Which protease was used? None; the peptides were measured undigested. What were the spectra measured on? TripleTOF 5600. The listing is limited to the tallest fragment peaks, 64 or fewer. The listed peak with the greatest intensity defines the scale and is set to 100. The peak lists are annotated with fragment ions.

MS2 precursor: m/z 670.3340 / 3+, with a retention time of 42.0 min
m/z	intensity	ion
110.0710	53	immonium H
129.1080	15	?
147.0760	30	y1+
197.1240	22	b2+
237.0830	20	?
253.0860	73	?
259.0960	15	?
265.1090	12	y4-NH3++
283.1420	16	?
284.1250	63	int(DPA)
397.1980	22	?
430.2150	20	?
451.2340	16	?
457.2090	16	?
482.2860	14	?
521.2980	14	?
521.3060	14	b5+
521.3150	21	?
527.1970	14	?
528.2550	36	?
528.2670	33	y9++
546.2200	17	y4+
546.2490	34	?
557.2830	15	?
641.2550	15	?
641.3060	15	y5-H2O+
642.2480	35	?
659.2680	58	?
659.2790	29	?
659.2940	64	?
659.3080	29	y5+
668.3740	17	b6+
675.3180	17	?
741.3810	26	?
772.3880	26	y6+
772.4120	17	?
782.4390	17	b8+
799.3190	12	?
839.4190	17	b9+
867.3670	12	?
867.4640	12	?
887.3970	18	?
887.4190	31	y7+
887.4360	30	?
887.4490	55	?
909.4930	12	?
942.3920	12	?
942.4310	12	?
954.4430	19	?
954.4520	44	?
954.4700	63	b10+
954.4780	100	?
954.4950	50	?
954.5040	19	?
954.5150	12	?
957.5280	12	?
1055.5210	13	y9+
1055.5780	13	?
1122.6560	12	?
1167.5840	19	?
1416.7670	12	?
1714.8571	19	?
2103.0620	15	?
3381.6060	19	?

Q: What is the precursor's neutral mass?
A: 2007.980 Da, where the mass equals 3 times (m/z − 1.00728).

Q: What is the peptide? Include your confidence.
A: VPVPQFGGGDPADIIHDFQ
Probability correct: 0.99

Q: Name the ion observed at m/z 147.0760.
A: m/z 147.0760 is y1+: the last residue (Q), charge 1+.

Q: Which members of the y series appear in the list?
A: y1, y4, y5, y6, y7 and y9.

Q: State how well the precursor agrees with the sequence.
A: +5.5 ppm, based on a calculated m/z of 670.3303.

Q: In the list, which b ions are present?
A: b2, b5, b6, b8, b9 and b10.